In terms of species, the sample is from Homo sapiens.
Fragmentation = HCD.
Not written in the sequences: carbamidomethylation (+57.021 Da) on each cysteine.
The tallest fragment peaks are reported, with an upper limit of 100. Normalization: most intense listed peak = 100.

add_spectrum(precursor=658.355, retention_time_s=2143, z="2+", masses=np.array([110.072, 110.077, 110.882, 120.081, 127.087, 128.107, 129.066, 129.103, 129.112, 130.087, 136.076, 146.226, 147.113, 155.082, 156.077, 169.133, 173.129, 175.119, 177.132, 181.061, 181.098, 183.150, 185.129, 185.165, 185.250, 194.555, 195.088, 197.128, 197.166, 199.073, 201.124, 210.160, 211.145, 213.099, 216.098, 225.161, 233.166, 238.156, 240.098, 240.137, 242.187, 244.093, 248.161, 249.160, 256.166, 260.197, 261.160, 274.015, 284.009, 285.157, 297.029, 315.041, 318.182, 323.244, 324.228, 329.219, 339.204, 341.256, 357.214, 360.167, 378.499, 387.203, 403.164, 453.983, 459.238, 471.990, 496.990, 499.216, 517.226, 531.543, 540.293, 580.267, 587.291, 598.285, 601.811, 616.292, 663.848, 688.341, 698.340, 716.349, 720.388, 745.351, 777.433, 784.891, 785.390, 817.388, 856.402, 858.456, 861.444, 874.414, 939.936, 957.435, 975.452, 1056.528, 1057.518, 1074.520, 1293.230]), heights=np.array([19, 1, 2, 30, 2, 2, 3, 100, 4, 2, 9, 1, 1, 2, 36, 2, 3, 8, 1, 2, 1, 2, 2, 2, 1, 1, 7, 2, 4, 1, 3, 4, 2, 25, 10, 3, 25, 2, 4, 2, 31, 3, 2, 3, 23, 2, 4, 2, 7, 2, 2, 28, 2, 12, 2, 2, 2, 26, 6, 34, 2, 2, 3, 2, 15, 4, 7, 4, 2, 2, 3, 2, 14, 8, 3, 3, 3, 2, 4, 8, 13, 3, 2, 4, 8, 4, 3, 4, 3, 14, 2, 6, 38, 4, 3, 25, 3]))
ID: LKVTGTEGAVFGH
Assignment confidence: secure
Calculated monoisotopic mass: 1314.6932 Da | Share of listed intensity explained: 49% | Bond coverage: 11 of 12 | Protein: Zeta-sarcoglycan (SGCZ, Q96LD1) | Location: 166-178 | Taxon: Homo sapiens | Observed mass: 1314.695 Da
Assigned peaks: 110.072: immonium H, 120.081: immonium F, 129.066: internal GA, 156.077: y1, 173.129: internal VT-CO, 195.088: y2-H2O, 201.124: internal VT, 213.099: y2, 225.161: b2-NH3, 242.187: b2, 318.182: internal AVF, 323.244: b3-H2O, 324.228: b3-NH3, 329.219: internal KVT, 341.256: b3, 360.167: y3, 459.238: y4, 587.291: y6, 601.811: y12 2+, 716.349: y7, 817.388: y8, 856.402: y9-H2O, 874.414: y9, 957.435: y10-H2O, 975.452: y10, 1056.528: y11-H2O, 1074.520: y11